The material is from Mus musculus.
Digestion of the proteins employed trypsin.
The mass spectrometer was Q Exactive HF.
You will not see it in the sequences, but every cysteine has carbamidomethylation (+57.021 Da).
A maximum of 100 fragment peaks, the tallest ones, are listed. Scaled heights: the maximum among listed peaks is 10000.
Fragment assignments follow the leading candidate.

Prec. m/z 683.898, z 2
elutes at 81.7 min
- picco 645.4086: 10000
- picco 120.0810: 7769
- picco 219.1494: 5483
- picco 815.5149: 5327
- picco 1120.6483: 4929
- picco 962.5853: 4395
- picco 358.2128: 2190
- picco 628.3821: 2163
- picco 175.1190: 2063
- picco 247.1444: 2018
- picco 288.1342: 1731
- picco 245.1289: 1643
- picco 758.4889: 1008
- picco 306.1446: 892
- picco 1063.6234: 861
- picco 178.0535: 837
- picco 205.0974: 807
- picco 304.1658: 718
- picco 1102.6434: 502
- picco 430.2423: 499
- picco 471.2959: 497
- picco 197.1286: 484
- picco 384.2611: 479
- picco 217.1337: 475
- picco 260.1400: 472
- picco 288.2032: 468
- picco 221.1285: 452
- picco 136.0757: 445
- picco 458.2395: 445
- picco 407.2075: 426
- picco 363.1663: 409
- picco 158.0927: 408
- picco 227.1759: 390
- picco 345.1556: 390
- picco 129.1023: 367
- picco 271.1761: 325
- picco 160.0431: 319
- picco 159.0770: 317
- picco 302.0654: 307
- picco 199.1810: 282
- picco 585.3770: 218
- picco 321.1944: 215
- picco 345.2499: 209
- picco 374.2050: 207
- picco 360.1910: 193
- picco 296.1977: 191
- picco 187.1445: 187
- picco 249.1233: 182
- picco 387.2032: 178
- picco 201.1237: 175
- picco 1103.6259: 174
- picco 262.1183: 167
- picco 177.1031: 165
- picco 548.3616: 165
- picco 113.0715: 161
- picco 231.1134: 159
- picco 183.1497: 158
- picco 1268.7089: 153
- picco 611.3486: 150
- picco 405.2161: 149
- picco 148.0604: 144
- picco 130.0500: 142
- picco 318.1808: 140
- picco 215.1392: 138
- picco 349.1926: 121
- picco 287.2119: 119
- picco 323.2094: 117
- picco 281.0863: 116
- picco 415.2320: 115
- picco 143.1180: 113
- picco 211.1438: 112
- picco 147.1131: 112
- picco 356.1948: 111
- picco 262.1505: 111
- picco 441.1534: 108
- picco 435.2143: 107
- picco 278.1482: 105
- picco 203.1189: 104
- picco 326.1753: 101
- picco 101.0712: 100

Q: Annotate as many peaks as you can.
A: 175.1190 y1, 288.2032 y2, 548.3616 y4, 645.4086 y5, 758.4889 y6, 815.5149 y7, 962.5853 y8, 1063.6234 y9, 1120.6483 y10, 247.1444 b2, 304.1658 b3, 405.2161 b4, 158.0927 y1-NH3, 271.1761 y2-NH3, 384.2611 y3-NH3, 628.3821 y5-NH3, 1102.6434 y10-H2O, 1103.6259 y10-NH3, 387.2032 b4-H2O, 219.1494 a2, 159.0770 internal GT, 177.1031 internal FG-CO, 183.1497 internal IP-CO, 199.1810 internal LL-CO, 205.0974 internal FG, 211.1438 internal IP, 217.1337 internal PF-CO, 221.1285 internal TF-CO, 227.1759 internal LL, 231.1134 internal TF-H2O, 245.1289 internal PF, 249.1233 internal TF, 288.1342 internal FGT-H2O, 306.1446 internal FGT, 318.1808 internal FGI, 358.2128 internal IPF, 363.1663 internal GTFG, 415.2320 internal FGIP, 471.2959 internal IPFL, 120.0810 F immonium

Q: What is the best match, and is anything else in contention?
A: VFGTFGIPFLLR
Confidence in the match: 0.99
Not ruled out: none in contention

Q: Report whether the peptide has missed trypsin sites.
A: Zero missed sites.

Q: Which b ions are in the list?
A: b2, b3 and b4.

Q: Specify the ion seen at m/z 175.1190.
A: Peak m/z 175.1190 -> y1: the last residue (R), charge 1+.